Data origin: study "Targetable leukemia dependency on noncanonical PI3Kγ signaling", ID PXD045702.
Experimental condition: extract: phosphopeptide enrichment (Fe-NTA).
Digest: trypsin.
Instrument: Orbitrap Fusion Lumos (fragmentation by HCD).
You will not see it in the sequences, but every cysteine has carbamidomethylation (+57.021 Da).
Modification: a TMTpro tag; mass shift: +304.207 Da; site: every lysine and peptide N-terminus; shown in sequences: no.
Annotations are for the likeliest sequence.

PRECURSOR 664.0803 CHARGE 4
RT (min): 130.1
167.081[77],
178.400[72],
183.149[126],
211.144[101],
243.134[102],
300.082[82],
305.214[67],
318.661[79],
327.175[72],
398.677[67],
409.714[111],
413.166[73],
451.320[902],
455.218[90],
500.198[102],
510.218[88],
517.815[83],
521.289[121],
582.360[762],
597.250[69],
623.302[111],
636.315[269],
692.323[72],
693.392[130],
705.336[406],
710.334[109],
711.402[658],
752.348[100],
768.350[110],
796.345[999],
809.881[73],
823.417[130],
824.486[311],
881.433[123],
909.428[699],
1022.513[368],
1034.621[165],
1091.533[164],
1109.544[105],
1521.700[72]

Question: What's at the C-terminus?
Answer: The residue is lysine (K).

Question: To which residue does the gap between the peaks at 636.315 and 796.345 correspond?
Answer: With a residue mass of 160.031, cysteine (C) with carbamidomethylation matches the gap of 160.030.

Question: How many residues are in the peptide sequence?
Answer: Its length is 17 residues.

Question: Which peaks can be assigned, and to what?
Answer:
451.320 → y1 +K
582.360 → y2 +M
711.402 → y3 +E
824.486 → y4 +L
1034.621 → y6 +PL
517.815 → y6²⁺
521.289 → b2 +SE
636.315 → b3 +D
796.345 → b4 +C
909.428 → b5 +I
1022.513 → b6 +L
1109.544 → b7 +S
693.392 → y3-H2O
1091.533 → b7-H2O
1521.700 → b11-H3PO4
768.350 → a4
881.433 → a5
183.149 → PL-CO internal
211.144 → PL internal
243.134 → LE internal
305.214 → cleaved tag

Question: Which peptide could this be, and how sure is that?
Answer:
1) SEDCILSLDS[Phospho]DPLLEMK, probability 0.95

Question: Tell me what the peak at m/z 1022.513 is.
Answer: That's b6 at m/z 1022.513, in other words the first 6 residues (SEDCIL), charge 1+.